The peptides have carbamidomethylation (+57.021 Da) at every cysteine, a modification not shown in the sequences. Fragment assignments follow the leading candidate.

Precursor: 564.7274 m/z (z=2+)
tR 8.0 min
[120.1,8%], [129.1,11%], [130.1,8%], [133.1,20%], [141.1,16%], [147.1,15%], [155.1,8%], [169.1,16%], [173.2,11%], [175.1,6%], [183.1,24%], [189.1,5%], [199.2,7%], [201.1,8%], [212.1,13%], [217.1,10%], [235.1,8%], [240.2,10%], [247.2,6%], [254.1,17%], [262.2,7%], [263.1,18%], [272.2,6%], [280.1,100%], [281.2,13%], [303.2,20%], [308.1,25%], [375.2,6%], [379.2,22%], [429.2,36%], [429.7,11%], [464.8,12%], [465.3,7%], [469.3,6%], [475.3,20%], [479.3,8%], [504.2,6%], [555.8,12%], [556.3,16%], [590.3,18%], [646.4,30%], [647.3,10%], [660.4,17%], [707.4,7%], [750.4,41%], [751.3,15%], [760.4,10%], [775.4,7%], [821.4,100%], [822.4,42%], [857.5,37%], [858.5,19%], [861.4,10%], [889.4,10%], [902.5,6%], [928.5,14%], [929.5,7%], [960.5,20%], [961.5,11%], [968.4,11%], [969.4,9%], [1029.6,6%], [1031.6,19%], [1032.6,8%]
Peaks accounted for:
ion	m/z
a2	280.1
y8	821.4
y8 13C	822.4
y7	750.4
b2	308.1
b3	379.2
y5	475.3
a1	133.1
y3	303.2
y6	590.3
y1	147.1
y7 13C	751.3
p-H2O++	555.8
y9	968.4
y1-H2O	129.1
immonium F	120.1
Sequence: CFACDGDGVK (0.99)
Chemical formula: C45H69N13O17S2 | Share of listed intensity explained: 45% | Order not shown by the fragments: G6-D7, G8-V9

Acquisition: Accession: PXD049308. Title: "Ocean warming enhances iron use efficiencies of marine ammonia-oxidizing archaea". The sample comes from Nitrosopumilus maritimus SCM1. Sample details: strain: SCM1; material: whole cells; medium: trace metal clean medium with 1 mM ammonia. Protease used: trypsin. Measurements were performed with Orbitrap Fusion as the instrument. The fragment scans are low resolution (about ±0.5 m/z).